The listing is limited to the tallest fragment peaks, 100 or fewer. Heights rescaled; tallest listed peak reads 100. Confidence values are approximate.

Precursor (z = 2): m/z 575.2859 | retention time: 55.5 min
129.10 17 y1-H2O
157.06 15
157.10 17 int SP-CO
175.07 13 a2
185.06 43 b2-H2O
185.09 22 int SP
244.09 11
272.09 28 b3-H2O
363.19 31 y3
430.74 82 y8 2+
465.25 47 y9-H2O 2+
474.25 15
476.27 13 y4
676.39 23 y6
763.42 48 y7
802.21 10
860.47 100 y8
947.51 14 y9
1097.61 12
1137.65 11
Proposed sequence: DSSPSSLISEK
Estimated confidence: 0.99
Other contenders: none in contention
Modified residues: none; Molecular formula: C47H80N12O21; Calculated mass: 1148.5561 Da; Bonds covered: 6 of 10; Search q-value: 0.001; Source protein: Apoptosis inhibitor 5 (BV898_12319, A0A1W0WE66); Species: Hypsibius exemplaris; Neutral mass: 1148.557 Da; Residues the ladder does not order: D1-S2, S6-L7, S9-K11

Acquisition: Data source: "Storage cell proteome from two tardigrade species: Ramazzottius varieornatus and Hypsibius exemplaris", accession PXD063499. Species listed for the study: Ramazzottius varieornatus and Hypsibius exemplaris. Sample conditions: material: storage cells; treatment: starved 48 h. Peptides were produced with trypsin as the protease. These are HCD spectra acquired on Orbitrap Exploris 480.